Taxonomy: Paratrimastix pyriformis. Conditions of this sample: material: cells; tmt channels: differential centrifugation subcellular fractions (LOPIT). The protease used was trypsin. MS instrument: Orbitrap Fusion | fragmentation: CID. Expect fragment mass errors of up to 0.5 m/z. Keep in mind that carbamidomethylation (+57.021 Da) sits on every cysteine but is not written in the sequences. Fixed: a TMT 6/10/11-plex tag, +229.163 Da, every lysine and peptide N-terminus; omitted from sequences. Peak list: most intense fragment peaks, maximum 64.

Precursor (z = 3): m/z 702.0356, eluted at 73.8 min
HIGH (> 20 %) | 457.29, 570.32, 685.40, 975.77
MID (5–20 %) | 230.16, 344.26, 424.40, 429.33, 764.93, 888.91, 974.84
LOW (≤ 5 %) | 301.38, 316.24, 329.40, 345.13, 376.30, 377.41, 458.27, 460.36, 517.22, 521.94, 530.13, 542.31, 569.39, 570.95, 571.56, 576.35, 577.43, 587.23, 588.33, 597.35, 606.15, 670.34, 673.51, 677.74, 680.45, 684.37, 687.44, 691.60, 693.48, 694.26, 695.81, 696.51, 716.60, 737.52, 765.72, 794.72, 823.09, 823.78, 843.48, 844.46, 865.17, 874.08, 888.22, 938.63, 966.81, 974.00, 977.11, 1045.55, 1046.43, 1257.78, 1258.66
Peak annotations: 888.91 is y15 2+ | 974.84 is b8 | 424.40 is y5 2+ | 764.93 is b13 2+ | 576.35 is y3 | 823.09 is y14 2+ | 794.72 is y13 2+ | 865.17 is b15 2+ | 329.40 is b1 | 460.36 is b2 | 843.48 is b7 | 673.51 is y4-H2O | 376.30 is y1 | 844.46 is b7 M+1 | 577.43 is y3 M+1
ID: VMGPTGAMAPDRDAEK
P(correct): 0.90
Competing matches: none in contention
Mass error: -0.4 ppm | Cleavages seen: 8 of 15 | Taxon: Paratrimastix pyriformis | Neutral mass: 2103.085 Da | Residues whose order the peaks leave open: P4-A7, A9-D11, R12-D13, A14-E15